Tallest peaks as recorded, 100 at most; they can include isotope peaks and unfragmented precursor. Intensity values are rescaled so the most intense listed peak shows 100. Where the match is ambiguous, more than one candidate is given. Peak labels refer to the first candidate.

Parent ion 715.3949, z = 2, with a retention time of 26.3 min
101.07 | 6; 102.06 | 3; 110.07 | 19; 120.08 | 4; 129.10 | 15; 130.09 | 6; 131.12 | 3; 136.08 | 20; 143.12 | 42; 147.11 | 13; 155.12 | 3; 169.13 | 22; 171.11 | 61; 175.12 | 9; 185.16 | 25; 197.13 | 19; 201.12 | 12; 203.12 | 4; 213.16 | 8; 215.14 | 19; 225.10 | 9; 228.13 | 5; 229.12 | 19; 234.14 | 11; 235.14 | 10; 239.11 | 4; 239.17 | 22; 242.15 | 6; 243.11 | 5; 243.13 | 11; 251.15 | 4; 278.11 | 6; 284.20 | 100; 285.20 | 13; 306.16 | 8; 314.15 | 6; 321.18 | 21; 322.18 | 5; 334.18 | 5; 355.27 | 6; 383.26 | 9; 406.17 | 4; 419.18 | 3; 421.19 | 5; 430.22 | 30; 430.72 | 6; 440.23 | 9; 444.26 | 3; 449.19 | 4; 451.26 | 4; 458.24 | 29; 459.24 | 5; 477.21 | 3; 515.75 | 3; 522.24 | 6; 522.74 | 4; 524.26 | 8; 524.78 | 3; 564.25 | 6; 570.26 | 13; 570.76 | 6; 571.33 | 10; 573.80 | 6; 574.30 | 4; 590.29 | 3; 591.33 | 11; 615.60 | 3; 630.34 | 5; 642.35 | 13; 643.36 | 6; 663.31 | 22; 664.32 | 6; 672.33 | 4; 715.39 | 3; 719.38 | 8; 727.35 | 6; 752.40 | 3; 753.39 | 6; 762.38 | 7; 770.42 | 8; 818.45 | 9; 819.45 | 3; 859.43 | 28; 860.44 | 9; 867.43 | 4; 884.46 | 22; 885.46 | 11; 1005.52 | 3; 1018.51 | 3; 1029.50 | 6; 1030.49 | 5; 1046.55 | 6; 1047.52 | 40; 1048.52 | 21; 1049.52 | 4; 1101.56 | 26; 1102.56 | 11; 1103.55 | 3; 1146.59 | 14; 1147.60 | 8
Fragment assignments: 147.11 y1 | 234.14 y2 | 321.18 y3 | 458.24 y4 | 571.33 y5 | 642.35 y6 | 770.42 y7 | 884.46 y8 | 1047.52 y9 | 524.26 y9++ | 1146.59 y10 | 573.80 y10++ | 630.34 y11++ | 171.11 b2 | 284.20 b3 | 383.26 b4 | 129.10 y1-H2O | 130.09 y1-NH3 | 752.40 y7-H2O | 753.39 y7-NH3 | 867.43 y8-NH3 | 1029.50 y9-H2O | 1030.49 y9-NH3 | 515.75 y9-NH3++ | 143.12 a2 | 355.27 a4 | 715.39 p++ | 185.16 internal-LV-CO | 213.16 internal-LV | 225.10 internal-HS | 243.11 internal-NQ | 251.15 internal-LH | 278.11 internal-YN | 314.15 internal-NQA | 406.17 internal-YNQ | 477.21 internal-YNQA | 101.07 Q immonium | 110.07 H immonium | 136.08 Y immonium | 285.20 b3 13C | 322.18 y3 13C | 459.24 y4 13C | 574.30 y10++ 13C | 643.36 y6 13C | 885.46 y8 13C | 1048.52 y9 13C
Candidates:
- GLLVYNQALHSSK (99%)
Elemental formula: C64H104N18O19
Precursor error: +1.9 ppm
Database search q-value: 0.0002
Measured neutral mass: 1428.775 Da

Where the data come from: Sample organism: Salmo salar. Proteolysis: trypsin. Note that the data were acquired on Q Exactive with HCD fragmentation.